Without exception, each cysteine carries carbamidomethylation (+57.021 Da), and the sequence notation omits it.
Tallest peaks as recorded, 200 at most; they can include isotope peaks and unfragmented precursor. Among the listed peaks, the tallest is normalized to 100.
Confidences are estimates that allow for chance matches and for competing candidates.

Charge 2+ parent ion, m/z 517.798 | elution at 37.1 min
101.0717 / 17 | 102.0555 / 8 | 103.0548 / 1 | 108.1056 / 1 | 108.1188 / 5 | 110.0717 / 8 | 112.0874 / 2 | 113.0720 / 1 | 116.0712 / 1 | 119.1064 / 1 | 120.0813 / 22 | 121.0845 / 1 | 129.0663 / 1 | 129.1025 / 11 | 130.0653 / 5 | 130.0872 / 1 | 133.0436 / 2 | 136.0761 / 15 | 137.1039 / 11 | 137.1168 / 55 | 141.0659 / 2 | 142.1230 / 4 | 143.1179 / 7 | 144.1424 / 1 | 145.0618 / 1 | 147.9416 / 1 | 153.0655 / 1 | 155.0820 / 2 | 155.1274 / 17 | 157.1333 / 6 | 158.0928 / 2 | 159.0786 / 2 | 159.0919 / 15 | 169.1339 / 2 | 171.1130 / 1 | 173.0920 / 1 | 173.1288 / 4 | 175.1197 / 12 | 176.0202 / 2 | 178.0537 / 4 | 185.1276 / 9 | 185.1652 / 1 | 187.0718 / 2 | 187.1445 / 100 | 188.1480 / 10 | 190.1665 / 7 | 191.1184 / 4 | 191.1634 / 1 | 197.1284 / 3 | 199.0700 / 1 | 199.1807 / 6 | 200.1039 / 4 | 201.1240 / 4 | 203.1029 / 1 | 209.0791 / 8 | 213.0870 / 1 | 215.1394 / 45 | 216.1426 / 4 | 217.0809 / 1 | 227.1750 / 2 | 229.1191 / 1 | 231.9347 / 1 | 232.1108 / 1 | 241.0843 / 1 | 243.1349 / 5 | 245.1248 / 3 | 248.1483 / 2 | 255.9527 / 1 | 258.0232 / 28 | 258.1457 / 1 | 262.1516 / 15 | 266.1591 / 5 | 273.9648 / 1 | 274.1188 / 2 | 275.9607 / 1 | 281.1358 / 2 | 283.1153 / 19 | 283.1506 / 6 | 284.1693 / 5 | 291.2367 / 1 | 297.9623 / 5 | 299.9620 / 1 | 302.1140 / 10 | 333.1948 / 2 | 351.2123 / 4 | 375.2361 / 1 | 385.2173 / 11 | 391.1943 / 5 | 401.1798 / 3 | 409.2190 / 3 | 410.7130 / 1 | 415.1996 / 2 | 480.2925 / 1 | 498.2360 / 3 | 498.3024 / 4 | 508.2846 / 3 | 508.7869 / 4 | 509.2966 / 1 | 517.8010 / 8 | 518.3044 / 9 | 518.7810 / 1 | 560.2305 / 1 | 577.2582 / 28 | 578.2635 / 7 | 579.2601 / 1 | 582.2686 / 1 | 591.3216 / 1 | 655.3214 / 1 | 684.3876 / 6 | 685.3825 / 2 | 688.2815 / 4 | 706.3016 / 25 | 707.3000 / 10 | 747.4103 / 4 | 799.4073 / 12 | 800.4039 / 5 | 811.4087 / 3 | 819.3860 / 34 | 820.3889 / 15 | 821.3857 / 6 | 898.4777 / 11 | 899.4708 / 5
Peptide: K(+8)VDWLTEK(+8)
Estimated confidence: fairly confident
Modified residues: a heavy SILAC label on K1 and a heavy SILAC label on K8; Elemental formula: C35[13C]12H75N7[15N]4O14; Theoretical neutral mass: 1033.5779 Da; Observed mass: 1033.581 Da; Stretches of unproven order: none
Fragment assignments:
m/z 137.1168: y_1-H2O
m/z 155.1274: y_1
m/z 159.0919: imm. W
m/z 799.4073: y_6
m/z 898.4777: y_7
m/z 385.2173: y_3
m/z 518.3044: parent 2+ M+1
m/z 517.8010: parent 2+
m/z 102.0555: imm. E
m/z 684.3876: y_5
m/z 284.1693: y_2
m/z 266.1591: y_2-H2O
m/z 800.4039: y_6 M+1
m/z 508.7869: parent-H2O 2+
m/z 498.3024: y_4
m/z 351.2123: b_3
m/z 480.2925: y_4-H2O

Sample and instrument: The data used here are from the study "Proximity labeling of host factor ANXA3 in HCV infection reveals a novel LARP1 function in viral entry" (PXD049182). Sample conditions: organism: Homo sapiens; hepatitis C virus; strain: Huh7.5; material: cell lysate streptavidin pull-down; extract: biotinylated proteins, streptavidin enrichment, in-gel trypsin digest. The peptides result from digestion with trypsin. How were the spectra acquired? On Q Exactive, using HCD.